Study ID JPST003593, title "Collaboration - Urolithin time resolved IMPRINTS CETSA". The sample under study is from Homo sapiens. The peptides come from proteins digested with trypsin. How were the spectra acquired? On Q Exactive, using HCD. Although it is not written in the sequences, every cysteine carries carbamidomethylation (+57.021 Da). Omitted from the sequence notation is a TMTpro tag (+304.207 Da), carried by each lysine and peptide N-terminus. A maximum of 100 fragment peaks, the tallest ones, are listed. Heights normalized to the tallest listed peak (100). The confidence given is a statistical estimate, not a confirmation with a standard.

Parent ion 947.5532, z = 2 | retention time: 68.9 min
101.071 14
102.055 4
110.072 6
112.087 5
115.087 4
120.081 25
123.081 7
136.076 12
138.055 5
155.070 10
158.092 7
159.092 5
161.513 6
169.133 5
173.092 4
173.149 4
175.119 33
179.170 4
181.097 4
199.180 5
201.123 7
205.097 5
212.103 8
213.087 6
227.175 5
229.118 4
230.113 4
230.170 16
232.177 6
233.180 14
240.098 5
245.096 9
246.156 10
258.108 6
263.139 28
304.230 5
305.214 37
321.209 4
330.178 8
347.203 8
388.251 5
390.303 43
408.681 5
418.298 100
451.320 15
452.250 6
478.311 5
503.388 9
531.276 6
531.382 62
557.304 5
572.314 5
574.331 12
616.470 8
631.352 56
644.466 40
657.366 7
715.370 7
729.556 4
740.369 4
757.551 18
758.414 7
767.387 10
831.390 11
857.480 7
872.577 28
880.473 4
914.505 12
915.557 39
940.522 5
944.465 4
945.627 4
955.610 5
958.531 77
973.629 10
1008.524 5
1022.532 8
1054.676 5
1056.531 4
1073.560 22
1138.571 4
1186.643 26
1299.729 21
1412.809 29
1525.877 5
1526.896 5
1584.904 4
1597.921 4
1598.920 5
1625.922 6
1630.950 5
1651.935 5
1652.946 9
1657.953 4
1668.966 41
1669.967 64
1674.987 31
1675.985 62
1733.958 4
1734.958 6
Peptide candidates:
1. LLLLDTVTM[+15.9949]QVTAR (confident)
Formula: C77[13C]7H149N19[15N]2O25S
Intensity explained: 52%
Backbone bonds with an ion: 10 of 13
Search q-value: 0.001
From protein: Coatomer subunit gamma-1 (COPG1, Q9Y678)
Taxon: Homo sapiens
Peak labels: 101.071 -> Q immonium, 112.087 -> R-NH3 immonium, 158.092 -> y1-NH3, 175.119 -> y1, 246.156 -> y2, 305.214 -> cleaved tag, 330.178 -> y3-NH3, 347.203 -> y3, 390.303 -> a1, 418.298 -> b1, 503.388 -> a2, 531.382 -> b2, 557.304 -> y5-NH3, 574.331 -> y5, 616.470 -> a3, 644.466 -> b3, 657.366 -> y6-CH4SO, 729.556 -> a4, 757.551 -> b4, 758.414 -> y7-CH4SO, 857.480 -> y8-CH4SO, 872.577 -> b5, 915.557 -> p-CH4SO²⁺, 945.627 -> a6, 955.610 -> b6-H2O, 958.531 -> y9-CH4SO, 973.629 -> b6, 1022.532 -> y9, 1054.676 -> b7-H2O, 1073.560 -> y10-CH4SO, 1186.643 -> y11-CH4SO, 1299.729 -> y12-CH4SO, 1412.809 -> y13-CH4SO, 1630.950 -> b12-H2O